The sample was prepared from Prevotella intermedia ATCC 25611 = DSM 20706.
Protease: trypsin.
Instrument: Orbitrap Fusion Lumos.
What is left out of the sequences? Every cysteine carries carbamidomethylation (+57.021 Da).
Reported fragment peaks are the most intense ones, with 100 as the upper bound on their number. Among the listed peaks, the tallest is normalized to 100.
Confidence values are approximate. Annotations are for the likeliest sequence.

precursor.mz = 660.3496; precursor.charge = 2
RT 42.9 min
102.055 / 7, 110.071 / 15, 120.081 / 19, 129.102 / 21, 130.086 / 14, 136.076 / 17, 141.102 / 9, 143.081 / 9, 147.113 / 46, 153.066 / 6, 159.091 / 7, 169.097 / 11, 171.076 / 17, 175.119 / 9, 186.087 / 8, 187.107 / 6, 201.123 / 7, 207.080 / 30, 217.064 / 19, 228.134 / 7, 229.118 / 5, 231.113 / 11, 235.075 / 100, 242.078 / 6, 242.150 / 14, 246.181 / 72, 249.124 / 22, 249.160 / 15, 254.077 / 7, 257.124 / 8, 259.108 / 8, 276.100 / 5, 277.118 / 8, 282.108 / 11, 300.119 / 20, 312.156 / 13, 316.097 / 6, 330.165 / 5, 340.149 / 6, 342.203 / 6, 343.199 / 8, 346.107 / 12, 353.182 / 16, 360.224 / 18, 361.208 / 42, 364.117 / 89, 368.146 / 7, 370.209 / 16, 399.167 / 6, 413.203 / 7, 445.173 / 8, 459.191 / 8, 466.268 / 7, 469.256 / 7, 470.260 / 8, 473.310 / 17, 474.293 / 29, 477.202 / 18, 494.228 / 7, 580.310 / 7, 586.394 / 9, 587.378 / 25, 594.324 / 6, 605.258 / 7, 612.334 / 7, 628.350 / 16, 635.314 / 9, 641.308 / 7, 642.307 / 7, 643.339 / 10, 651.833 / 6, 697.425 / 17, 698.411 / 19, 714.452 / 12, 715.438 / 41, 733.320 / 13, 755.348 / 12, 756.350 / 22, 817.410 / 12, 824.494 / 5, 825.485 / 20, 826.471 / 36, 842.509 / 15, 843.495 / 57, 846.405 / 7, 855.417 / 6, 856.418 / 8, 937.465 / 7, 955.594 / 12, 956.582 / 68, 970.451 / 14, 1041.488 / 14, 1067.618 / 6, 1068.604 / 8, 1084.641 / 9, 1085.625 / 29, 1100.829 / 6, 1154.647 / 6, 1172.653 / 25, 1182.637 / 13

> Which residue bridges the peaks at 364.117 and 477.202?
It works out to 113.085, which fits leucine or isoleucine (L/I) (residue mass 113.084).

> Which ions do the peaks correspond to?
147.113 y1
246.181 y2
361.208 y3
474.293 y4
587.378 y5
715.438 y6
843.495 y7
956.582 y8
1085.625 y9
1172.653 y10
235.075 b2
364.117 b3
477.202 b4
605.258 b5
733.320 b6
846.405 b7
129.102 y1-H2O
130.086 y1-NH3
343.199 y3-H2O
698.411 y6-NH3
826.471 y7-NH3
1067.618 y9-H2O
1068.604 y9-NH3
1154.647 y10-H2O
171.076 b2-CH4SO
217.064 b2-H2O
300.119 b3-CH4SO
346.107 b3-H2O
413.203 b4-CH4SO
459.191 b4-H2O
207.080 a2
628.350 prec-CH4SO^2
651.833 prec-NH3^2
201.123 int(LN(deam)-CO)
229.118 int(LN(deam))
242.150 int(LQ)
257.124 int(QQ)
312.156 int(SEL-H2O)
330.165 int(SEL)
342.203 int(LLN(deam))
370.209 int(LQQ)
470.260 int(QLLN(deam))
102.055 Imm-E

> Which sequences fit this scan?
M(ox)SELQQLLN(deam)VK - firm

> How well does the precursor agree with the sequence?
Against the calculated m/z of 660.3474, the error is +3.3 ppm.